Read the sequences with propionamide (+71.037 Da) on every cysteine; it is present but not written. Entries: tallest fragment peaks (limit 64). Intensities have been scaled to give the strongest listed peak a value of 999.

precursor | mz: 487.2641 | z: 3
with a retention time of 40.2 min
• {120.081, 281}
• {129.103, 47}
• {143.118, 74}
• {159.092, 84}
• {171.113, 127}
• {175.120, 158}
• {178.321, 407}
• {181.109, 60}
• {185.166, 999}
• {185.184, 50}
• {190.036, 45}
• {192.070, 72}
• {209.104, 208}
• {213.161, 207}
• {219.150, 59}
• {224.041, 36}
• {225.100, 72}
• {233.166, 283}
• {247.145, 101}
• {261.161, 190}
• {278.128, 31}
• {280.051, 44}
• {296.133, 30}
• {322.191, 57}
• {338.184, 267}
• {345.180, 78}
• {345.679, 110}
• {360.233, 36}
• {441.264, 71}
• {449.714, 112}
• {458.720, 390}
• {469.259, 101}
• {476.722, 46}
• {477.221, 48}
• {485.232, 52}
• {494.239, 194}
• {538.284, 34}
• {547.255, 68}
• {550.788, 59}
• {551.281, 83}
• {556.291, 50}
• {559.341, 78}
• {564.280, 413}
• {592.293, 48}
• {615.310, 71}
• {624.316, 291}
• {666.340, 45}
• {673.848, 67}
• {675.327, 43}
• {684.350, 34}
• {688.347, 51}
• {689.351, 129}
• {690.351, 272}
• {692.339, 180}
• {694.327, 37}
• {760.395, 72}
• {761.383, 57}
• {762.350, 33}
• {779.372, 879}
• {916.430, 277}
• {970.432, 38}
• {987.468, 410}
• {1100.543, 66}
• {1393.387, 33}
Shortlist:
1. LVFLAHSQPEYR, probability 0.99
PTMs: none
Monoisotopic mass: 1458.7619 Da
Matched intensity: 72%
Cleavages seen: 10 of 11
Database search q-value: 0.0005
Measured neutral mass: 1458.770 Da
Marked peaks:
mz,ion
175.120,y1
338.184,y2
564.280,y4
692.339,y5
779.372,y6
916.430,y7
458.720,y7++
987.468,y8
494.239,y8++
1100.543,y9
624.316,y10++
673.848,y11++
213.161,b2
360.233,b3
547.255,y4-NH3
762.350,y6-NH3
449.714,y7-H2O++
485.232,y8-H2O++
615.310,y10-H2O++
185.166,a2
181.109,internal-AH-CO
209.104,internal-AH
219.150,internal-VF-CO
225.100,internal-HS
233.166,internal-FL-CO
247.145,internal-VF
261.161,internal-FL
322.191,internal-LAH
469.259,internal-FLAH
120.081,immonium F

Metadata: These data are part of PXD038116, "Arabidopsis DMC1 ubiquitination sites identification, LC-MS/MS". Experimental condition: organism: Arabidopsis thaliana; material: recombinant DMC1 protein purified from Escherichia coli; treatment: in vitro ubiquitination assay. The sample was digested using trypsin. The instrument in this experiment was Orbitrap Fusion Lumos.